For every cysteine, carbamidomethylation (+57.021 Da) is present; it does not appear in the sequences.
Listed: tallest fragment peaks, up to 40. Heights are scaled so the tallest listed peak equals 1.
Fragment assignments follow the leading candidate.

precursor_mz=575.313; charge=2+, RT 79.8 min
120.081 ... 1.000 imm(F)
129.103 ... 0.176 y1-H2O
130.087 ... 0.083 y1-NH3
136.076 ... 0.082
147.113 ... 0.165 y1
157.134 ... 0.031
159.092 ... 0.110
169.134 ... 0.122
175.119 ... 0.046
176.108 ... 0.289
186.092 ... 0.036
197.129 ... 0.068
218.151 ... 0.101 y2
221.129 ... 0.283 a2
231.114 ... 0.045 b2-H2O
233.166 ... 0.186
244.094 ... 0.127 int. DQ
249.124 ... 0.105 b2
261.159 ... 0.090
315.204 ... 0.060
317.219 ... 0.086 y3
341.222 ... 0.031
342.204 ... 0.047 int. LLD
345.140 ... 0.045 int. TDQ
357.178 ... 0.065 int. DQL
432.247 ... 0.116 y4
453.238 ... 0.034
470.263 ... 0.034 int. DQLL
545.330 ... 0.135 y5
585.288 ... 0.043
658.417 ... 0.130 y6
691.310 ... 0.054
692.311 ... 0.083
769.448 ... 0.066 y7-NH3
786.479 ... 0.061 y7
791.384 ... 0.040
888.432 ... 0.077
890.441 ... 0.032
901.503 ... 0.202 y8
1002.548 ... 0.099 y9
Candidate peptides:
- FTDQLLDVAK (near certain, 99%)
PTMs: none; Calculated monoisotopic mass: 1148.6077 Da; Explained intensity: 68%; Taxon: Bombyx mori

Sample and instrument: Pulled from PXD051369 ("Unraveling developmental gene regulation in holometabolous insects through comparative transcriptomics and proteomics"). The sample derives from Bombyx mori. The sample: material: whole animal; time: pupa, day 3 post-pupation; stage: pupa. Proteins were cut into peptides with trypsin. Precursors were fragmented using HCD; instrument: Orbitrap Exploris 480.